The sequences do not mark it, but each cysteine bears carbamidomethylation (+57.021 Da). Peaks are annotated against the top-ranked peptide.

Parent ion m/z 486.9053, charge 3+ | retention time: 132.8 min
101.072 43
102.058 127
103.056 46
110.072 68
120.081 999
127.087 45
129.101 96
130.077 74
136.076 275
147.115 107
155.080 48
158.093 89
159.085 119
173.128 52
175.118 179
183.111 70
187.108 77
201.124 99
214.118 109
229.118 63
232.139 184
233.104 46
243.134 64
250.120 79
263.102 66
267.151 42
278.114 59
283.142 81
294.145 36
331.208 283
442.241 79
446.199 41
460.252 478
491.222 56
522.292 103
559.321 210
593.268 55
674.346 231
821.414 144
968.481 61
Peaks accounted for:
- 175.118: y1
- 232.139: y2
- 331.208: y3
- 460.252: y4
- 559.321: y5
- 674.346: y6
- 821.414: y7
- 968.481: y8
- 214.118: b3
- 491.222: b5
- 158.093: y1-17
- 442.241: y4-18
- 201.124: int. VE-28
- 229.118: int. VE
- 250.120: int. NY-28
- 263.102: int. FD
- 278.114: int. NY
- 120.081: F immonium
- 136.076: Y immonium
ID: GGVNYFFDVEVGR, probability 99%
Formula: C67H95N17O20; Theoretical neutral mass: 1457.6939 Da; Explained intensity: 72%; Cleavages seen: 9 of 12; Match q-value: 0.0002; Cleavage: one end was not made by the enzyme; Order not fixed by the main ion series: G1-V3, N4-Y5

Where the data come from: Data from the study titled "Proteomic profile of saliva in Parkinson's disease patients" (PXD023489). The specimen is from Homo sapiens. Conditions of this sample: material: saliva. The proteins had been digested by trypsin. Acquisition was done on Q Exactive.